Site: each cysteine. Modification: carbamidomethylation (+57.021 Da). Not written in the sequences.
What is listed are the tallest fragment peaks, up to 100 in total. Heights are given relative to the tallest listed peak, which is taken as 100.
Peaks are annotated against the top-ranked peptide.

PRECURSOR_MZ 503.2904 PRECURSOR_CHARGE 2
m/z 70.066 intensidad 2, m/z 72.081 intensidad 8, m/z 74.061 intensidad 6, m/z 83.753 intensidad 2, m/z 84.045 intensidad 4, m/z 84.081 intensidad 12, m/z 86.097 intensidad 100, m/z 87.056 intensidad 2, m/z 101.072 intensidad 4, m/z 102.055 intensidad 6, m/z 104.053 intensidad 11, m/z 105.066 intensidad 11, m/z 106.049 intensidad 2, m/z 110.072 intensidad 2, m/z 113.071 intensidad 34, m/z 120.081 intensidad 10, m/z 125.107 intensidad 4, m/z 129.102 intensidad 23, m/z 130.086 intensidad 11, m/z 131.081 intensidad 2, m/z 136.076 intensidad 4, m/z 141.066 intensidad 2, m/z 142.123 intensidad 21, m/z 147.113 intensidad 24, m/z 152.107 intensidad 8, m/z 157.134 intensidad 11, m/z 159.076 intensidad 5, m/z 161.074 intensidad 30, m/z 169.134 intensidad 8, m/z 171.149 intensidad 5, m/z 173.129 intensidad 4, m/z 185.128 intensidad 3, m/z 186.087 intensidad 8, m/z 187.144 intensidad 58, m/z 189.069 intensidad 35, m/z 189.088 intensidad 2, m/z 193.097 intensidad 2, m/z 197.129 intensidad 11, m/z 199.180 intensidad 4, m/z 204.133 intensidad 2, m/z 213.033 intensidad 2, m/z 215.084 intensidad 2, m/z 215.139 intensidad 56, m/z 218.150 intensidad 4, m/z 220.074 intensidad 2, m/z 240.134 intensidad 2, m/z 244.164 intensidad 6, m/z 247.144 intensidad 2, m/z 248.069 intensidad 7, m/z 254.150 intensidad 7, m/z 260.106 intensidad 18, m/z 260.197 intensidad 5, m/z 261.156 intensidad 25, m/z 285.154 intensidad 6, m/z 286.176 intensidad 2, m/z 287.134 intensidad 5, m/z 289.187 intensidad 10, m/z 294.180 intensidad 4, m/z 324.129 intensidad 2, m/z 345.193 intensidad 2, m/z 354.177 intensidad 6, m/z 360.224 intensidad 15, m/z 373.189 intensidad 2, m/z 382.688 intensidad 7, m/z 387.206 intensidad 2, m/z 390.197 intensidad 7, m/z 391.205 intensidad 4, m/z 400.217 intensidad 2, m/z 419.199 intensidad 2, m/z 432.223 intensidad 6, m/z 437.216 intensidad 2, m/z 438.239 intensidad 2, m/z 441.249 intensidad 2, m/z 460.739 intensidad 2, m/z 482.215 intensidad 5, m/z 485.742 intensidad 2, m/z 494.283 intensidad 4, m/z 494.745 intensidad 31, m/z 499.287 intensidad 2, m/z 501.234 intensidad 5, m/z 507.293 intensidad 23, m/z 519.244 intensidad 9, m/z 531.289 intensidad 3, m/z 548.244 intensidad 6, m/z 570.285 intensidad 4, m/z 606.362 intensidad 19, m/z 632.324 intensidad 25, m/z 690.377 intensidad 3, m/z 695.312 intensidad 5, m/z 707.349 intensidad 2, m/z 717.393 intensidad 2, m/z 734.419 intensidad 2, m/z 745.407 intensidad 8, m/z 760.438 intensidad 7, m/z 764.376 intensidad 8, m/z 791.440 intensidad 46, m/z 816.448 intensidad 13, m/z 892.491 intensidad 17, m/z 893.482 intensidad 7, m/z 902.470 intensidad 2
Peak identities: 86.097 imm. L/I, 187.144 a2, 215.139 b2, 791.440 y8, 261.156 y3, 147.113 y1, 507.293 y5, 129.102 y1-H2O, 606.362 y6, 892.491 y9, 360.224 y4, 84.081 imm. K-NH3, 130.086 y1-NH3, 197.129 b2-H2O, 120.081 imm. F, 72.081 imm. V, 186.087 internal-GQ, 254.150 y5++, 74.061 imm. T, 285.154 internal-GQV, 432.223 internal-GQVF, 244.164 a3, 159.076 internal-TG, 287.134 internal-TGQ, 494.283 precursor-H2O++, 84.045 imm. Q-NH3, 101.072 imm. Q, 499.287 b5, 734.419 y7, 438.239 y9-NH3++, 131.081 internal-TG-CO, 204.133 y2, 717.393 y7-NH3, 247.144 internal-VF, 141.066 internal-TG-H2O, 400.217 b4
Sequences that fit:
1. LTGQVFVGGK: 0.99
Mods: none | Calculated monoisotopic mass: 1004.5655 Da | Mass error: +0.8 ppm | Explained intensity: 54% | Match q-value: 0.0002 | Source protein: Methanethiol oxidase (PSYICH_LOCUS6523, A0A9P0CSW1) | Residues: 348-357 | Species: Psylliodes chrysocephalus | Precursor neutral mass: 1004.566 Da | Stretches of unproven order: none

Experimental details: Sample from Psylliodes chrysocephalus. Recorded for this sample: material: whole body, adult females (pool of 4). Protein digestion was performed with trypsin. Measured on Q Exactive (HCD).